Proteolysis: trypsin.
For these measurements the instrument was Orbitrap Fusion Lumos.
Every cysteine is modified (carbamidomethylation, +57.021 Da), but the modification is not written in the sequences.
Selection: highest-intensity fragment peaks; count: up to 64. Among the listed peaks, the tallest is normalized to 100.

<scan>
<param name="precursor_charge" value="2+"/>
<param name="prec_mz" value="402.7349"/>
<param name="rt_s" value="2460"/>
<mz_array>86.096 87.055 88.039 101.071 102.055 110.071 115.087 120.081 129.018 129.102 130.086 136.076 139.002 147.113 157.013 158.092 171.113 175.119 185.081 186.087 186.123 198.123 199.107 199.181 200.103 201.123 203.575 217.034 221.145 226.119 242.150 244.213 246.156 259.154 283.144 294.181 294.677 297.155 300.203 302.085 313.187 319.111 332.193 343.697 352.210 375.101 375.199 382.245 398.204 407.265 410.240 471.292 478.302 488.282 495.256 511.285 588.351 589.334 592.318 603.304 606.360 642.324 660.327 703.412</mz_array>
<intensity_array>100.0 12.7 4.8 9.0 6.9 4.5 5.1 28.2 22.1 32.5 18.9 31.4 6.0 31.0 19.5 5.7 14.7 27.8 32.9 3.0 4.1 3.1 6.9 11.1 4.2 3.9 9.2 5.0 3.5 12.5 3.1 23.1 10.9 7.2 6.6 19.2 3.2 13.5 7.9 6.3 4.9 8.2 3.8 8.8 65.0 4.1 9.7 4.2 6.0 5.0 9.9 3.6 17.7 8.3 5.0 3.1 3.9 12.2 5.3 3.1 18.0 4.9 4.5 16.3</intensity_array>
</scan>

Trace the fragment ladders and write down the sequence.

Neutral mass 803.455 Da (precursor m/z 402.7349, 2+).

y ladder as read from the C-terminus, with water plus a proton (19.018) as the base:
y1 147.113: +128.095 = K
y2 294.181: +147.068 = F
y3 407.265: +113.084 = L/I
y4 478.302: +71.037 = A
y5 606.360: +128.058 = Q
y6 703.412: +97.052 = P
Going from the last y ion to the whole peptide (MH+): 101.05 = T

b-ion ladder, read starting at the N-terminus, from a single proton (1.007):
b2 199.107: +198.100 = a gap that fits P + T (order open)
b4 398.204: +199.097 = a gap that fits A + Q (order open)
b5 511.285: +113.081 = L/I
Whole peptide (MH+, less water) minus the last b ion: 275.17 = a gap that fits F + K (order open)

Calculated mass 803.454 Da; matched peptide TPQAIFK. Caveat: nothing in these steps tells L from I.

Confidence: firm
What each peak is: 86.096 (Imm-L/I); 101.071 (Imm-Q); 120.081 (Imm-F); 129.102 (y_1-H2O); 130.086 (y_1-NH3); 147.113 (y_1); 171.113 (a_2); 198.123 (internal PQ-CO); 199.107 (b_2); 200.103 (internal QA); 226.119 (internal PQ); 294.181 (y_2); 297.155 (internal PQA); 313.187 (internal QAI); 343.697 (y_6-NH3++); 352.210 (y_6++); 398.204 (b_4); 407.265 (y_3); 410.240 (internal PQAI); 478.302 (y_4); 511.285 (b_5); 589.334 (y_5-NH3); 606.360 (y_5); 703.412 (y_6)